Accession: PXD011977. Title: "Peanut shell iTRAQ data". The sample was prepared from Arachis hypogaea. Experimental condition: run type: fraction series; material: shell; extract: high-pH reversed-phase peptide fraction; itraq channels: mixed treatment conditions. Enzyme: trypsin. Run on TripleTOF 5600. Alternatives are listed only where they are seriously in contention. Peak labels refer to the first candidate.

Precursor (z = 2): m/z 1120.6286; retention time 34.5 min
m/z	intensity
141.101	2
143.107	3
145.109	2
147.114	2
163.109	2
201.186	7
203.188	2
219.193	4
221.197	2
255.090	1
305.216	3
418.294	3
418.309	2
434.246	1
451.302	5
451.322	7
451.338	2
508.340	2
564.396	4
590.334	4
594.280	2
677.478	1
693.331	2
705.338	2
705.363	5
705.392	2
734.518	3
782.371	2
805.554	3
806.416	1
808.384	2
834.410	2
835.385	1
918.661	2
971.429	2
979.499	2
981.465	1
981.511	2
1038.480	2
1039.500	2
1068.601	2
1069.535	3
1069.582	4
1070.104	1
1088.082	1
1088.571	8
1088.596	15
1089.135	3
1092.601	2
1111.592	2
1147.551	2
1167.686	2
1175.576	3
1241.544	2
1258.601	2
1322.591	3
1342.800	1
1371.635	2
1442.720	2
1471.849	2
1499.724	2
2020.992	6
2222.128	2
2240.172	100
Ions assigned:
m/z 451.322: y1
m/z 564.396: y2
m/z 677.478: y3
m/z 734.518: y4
m/z 805.554: y5
m/z 418.294: b1
m/z 590.334: b3
m/z 705.363: b4
m/z 834.410: b5
m/z 981.465: b6
m/z 1038.480: b7
m/z 1175.576: b8
m/z 1322.591: b9
m/z 782.371: b12 2+
m/z 1342.800: y10-CH4SO
m/z 1471.849: y11-CH4SO
m/z 1258.601: b9-CH4SO
m/z 1442.720: b11-CH4SO
m/z 806.416: a5
m/z 1111.592: precursor-H2O 2+
Candidate sequences:
  [+304.2054]-LGDDEFGHM[+15.9949]LAGILK[+304.2054] - 99%
Precursor error: +13.1 ppm; Share of listed intensity explained: 20%; Order not fixed by the main ion series: G2-D3